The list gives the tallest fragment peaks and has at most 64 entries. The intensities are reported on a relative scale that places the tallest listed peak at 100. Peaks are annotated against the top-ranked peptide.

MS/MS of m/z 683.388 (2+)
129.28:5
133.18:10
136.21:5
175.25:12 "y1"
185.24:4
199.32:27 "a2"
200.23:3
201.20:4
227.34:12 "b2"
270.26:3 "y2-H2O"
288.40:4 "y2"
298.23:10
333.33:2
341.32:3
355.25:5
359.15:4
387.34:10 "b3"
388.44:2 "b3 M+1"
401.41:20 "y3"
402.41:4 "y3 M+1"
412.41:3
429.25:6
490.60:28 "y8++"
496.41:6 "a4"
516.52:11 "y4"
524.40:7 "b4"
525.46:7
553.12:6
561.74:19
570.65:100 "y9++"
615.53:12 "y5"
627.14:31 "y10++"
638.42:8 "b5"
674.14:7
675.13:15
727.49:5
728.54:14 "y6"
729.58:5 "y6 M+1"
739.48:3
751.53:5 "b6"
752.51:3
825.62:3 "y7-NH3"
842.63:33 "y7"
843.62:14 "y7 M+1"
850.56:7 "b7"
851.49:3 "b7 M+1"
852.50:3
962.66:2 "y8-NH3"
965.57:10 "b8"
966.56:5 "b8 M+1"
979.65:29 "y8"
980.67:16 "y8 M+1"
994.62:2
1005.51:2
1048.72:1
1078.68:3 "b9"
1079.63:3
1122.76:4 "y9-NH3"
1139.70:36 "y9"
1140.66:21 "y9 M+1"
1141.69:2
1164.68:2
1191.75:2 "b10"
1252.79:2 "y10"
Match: IIC[+57.0215]HNLVDLLR
Assignment confidence: 99%
Modifications: carbamidomethylation on C3; Bond coverage: 10 of 10; Precursor neutral mass: 1364.761 Da; Residues whose order the peaks leave open: none

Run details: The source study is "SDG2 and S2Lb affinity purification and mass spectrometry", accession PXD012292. Sampled organism(s): Arabidopsis thaliana. Affinity purification-mass spectrometry was used to identify proteins interacting with the Arabidopsis histone H3K4 methyltransferase SDG2 and the COMPASS-like subunit S2Lb. Immunoprecipitates from myc-SDG2 and S2Lb-GFP expressing seedlings were compared with wild-type seedling controls across biological replicates. Sample conditions: material: seedlings; time: 10 days old. Digestion was done with trypsin. Mass spectrometer used: Orbitrap Fusion. The fragment scans are low resolution (about ±0.5 m/z).